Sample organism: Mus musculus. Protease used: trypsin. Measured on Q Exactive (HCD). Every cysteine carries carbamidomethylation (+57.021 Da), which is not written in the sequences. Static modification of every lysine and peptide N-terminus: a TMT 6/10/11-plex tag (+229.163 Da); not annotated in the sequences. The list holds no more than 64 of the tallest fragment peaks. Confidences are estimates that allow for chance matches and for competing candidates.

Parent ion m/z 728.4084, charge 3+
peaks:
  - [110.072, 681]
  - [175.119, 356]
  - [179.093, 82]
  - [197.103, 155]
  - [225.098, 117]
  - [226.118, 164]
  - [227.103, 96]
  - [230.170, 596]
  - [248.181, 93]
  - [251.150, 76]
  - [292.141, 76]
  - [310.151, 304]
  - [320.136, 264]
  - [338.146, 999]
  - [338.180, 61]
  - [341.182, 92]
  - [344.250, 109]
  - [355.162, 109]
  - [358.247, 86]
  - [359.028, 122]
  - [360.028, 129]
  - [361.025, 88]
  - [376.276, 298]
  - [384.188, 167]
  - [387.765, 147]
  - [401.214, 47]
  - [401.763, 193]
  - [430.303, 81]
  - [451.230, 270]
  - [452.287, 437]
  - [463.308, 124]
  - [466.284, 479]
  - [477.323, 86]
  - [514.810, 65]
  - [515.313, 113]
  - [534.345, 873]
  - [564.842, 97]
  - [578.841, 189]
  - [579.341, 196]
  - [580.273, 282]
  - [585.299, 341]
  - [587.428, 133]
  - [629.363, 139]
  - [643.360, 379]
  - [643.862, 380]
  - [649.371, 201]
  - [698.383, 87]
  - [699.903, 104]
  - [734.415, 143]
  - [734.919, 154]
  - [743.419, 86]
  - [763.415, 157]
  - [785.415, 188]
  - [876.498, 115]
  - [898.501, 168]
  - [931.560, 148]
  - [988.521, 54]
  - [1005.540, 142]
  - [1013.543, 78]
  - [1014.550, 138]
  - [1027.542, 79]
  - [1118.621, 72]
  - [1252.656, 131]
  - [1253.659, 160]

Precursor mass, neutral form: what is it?
2182.203 Da. Working: subtract the proton mass 1.00728 from the m/z, then multiply by 3.

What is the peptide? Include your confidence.
KQSEPQEISLPSPER, 0.99

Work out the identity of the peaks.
{"175.119": "y1", "401.214": "y3", "585.299": "y5", "698.383": "y6", "785.415": "y7", "898.501": "y8", "1027.542": "y9", "1252.656": "y11", "587.428": "b1", "358.247": "b2²⁺", "401.763": "b3²⁺", "931.560": "b4", "466.284": "b4²⁺", "514.810": "b5²⁺", "578.841": "b6²⁺", "643.360": "b7²⁺", "699.903": "b8²⁺", "743.419": "b9²⁺", "384.188": "y3-NH3", "341.182": "y6-NH3²⁺", "734.415": "b9-H2O²⁺", "355.162": "internal EPQ", "230.170": "cleaved tag", "579.341": "b6²⁺ M+1", "643.862": "b7²⁺ M+1", "734.919": "b9-H2O²⁺ M+1", "1253.659": "y11 M+1"}

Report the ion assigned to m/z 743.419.
m/z: 743.419 | Ion: b9²⁺ | Description: the first 9 residues (KQSEPQEIS), charge 2+

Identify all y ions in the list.
y1, y3, y5, y6, y7, y8, y9 and y11.

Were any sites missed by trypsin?
1 in total, after K1.